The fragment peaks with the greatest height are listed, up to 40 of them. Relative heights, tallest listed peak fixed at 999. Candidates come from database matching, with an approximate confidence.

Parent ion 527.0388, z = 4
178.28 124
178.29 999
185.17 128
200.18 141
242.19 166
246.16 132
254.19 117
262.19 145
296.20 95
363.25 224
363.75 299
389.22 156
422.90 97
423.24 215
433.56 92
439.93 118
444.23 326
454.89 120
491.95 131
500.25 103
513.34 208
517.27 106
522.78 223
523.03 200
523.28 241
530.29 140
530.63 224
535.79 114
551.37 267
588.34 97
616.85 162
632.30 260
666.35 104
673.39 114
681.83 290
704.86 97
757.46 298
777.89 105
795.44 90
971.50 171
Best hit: ALRPLPDKFHGLQDQE[Methyl]AR - toss-up
Fragment assignments:
178.28 124 unknown
178.29 999 unknown
185.17 128 unknown
200.18 141 unknown
242.19 166 unknown
246.16 132 y2
254.19 117 unknown
262.19 145 unknown
296.20 95 unknown
363.25 224 unknown
363.75 299 unknown
389.22 156 y3
422.90 97 unknown
423.24 215 unknown
433.56 92 unknown
439.93 118 unknown
444.23 326 unknown
454.89 120 unknown
491.95 131 b13+++
500.25 103 y4-NH3
513.34 208 unknown
517.27 106 y4
522.78 223 p-NH3++++
523.03 200 p-NH3++++ 13C
523.28 241 p-NH3++++ 13C2
530.29 140 b14+++
530.63 224 b14+++ 13C
535.79 114 unknown
551.37 267 b5
588.34 97 b10++
616.85 162 b11++
632.30 260 y5
666.35 104 unknown
673.39 114 b12++
681.83 290 unknown
704.86 97 unknown
757.46 298 unknown
777.89 105 y13++
795.44 90 unknown
971.50 171 unknown

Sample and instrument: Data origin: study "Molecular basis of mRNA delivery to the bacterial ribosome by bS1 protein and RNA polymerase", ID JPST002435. The specimen is from Escherichia coli. The digest was prepared with trypsin. Instrument used: Orbitrap Fusion Lumos. Fragmentation used: HCD.